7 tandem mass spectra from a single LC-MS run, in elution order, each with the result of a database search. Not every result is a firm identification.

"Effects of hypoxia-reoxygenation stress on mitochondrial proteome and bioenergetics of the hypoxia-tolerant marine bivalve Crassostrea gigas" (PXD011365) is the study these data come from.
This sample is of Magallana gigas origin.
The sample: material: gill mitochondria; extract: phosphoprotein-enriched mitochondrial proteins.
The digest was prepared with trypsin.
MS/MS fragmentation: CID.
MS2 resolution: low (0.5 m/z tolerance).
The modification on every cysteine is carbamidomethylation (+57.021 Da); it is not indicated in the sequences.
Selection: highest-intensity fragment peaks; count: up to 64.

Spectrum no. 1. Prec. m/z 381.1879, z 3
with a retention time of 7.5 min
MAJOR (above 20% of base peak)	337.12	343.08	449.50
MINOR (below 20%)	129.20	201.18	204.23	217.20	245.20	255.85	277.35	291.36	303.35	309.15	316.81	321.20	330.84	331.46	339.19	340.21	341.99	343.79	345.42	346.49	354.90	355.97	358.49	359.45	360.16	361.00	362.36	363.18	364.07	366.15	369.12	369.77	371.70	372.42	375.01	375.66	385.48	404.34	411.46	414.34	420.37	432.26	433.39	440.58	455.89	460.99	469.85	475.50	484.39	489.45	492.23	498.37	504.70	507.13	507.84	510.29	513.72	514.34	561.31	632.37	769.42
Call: KDTSDYERK
Match confidence: likely, 75%
Competing matches: SSRTGYDVEK (long shot, 10%); something unlisted (long shot, 15%)
Another sequence also explains some of the peaks.
Fragment matches for the first candidate: 303.35: y2, 432.26: y3 or b4, 449.50: y7(2+), 498.37: b8(2+) or y8-H2O(2+)

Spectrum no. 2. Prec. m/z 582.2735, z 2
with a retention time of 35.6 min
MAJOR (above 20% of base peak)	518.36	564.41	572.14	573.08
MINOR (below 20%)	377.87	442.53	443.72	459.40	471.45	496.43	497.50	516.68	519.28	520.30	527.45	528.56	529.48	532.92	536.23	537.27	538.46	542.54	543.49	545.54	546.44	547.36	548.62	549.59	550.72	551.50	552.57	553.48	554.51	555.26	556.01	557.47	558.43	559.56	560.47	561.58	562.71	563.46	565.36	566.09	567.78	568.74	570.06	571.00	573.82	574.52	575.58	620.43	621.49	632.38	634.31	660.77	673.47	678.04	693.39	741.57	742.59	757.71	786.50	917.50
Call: MDMGEEPKVK
Match confidence: toss-up, 45%
Competing matches: something unlisted (toss-up, 55%)
Fragment matches: 459.40: y8(2+), 471.45: y4, 564.41: b5, 565.36: b5+i, 573.08: parent-H2O(2+), 693.39: b6, 786.50: y7, 917.50: y8

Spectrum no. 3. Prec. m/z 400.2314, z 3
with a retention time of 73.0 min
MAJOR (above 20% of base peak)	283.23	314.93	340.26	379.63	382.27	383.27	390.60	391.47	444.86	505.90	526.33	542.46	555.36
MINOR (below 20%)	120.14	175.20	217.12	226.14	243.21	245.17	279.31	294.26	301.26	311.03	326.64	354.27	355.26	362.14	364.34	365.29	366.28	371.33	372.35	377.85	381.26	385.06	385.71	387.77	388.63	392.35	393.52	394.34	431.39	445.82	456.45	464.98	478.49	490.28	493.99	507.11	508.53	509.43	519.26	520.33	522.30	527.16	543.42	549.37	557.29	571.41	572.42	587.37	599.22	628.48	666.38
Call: not identified

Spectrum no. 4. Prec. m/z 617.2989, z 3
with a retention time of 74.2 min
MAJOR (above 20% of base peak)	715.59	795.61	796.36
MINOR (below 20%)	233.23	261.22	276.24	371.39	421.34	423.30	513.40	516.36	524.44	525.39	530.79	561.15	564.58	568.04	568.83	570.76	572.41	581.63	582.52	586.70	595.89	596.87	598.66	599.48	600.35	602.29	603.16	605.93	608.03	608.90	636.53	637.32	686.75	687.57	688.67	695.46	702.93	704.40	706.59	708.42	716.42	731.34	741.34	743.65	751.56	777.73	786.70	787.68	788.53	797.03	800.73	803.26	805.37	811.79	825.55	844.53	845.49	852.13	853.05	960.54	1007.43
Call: unassigned

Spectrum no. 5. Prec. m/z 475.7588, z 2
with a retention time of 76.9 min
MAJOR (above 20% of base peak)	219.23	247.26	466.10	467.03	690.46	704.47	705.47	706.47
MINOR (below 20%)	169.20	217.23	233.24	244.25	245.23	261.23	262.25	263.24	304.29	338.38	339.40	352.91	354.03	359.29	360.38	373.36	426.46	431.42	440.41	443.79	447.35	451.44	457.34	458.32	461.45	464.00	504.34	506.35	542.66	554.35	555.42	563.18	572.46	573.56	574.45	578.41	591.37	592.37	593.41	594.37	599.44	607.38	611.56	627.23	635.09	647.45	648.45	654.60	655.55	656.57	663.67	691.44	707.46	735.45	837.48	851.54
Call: VFGPVFER
Match confidence: toss-up, 50%
Competing matches: FLVSMPTR (long shot, 5%); something unlisted (toss-up, 45%)
Another sequence also explains some of the peaks.
Fragment matches for the first candidate: 219.23: a2, 247.26: b2, 352.91: y6(2+), 426.46: y7(2+), 451.44: y3, 647.45: y5 or b6, 704.47: y6, 705.47: y6+i, 851.54: y7

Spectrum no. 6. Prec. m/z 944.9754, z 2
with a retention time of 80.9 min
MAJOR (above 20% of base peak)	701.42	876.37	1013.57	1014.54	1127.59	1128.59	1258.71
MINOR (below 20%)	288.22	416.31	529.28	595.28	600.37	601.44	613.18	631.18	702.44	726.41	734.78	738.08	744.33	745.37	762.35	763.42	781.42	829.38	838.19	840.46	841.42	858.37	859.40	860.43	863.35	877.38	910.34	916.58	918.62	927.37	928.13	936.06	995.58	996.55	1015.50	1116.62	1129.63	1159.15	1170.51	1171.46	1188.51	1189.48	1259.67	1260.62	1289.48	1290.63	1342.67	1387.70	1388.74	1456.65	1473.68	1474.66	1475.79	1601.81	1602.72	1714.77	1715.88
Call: none found

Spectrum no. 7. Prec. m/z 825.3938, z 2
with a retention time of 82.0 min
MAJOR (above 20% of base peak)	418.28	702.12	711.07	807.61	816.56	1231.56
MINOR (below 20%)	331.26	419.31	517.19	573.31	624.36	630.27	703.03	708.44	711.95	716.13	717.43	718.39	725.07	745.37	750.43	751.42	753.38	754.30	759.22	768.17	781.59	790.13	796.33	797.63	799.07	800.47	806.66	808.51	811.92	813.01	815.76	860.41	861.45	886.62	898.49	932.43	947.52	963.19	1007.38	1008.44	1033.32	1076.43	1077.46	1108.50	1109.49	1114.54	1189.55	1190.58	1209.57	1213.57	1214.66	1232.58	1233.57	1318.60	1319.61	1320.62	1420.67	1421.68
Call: not identified